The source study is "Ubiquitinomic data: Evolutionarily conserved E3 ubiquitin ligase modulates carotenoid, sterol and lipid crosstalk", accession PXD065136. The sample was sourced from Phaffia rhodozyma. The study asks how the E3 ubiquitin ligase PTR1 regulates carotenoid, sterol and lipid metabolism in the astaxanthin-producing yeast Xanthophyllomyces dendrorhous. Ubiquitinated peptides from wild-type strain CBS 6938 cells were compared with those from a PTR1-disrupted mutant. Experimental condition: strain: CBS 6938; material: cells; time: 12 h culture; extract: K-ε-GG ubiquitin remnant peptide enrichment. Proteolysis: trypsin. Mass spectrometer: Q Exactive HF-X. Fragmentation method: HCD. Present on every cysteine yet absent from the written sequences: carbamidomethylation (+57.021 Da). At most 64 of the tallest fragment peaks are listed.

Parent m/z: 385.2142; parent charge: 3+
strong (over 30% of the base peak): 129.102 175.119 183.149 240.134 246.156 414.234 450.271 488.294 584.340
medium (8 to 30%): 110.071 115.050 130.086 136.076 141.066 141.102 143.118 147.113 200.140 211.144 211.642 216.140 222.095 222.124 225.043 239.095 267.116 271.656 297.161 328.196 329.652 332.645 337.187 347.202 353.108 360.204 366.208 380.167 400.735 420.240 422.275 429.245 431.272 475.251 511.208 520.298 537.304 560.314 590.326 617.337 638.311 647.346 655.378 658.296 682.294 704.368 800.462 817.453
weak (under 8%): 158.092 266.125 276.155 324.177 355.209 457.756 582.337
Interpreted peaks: 175.119: y1 +R | 246.156: y2 +A | 488.294: y3 +K[GG] | 617.337: y4 +E | 704.368: y5 +S | 817.453: y6 +L | 457.756: y7²⁺ +P | 240.134: b2 +[Gln->pyro-Glu]-QK | 337.187: b3 +P | 450.271: b4 +L | 537.304: b5 +S | 158.092: y1-NH3 | 222.124: b2-H2O | 422.275: a4
Match: [Gln->pyro-Glu]-QKPLSEK[GG]AR
Confidence: 99%
Not ruled out: none
Modified residues: cyclisation to pyroglutamate on the N-terminus and a diglycine remnant of ubiquitin on K7
Calculated mass: 1152.6251 Da
Error: -3.8 ppm
Explained intensity: 28%
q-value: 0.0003
Species: Phaffia rhodozyma
Observed mass: 1152.621 Da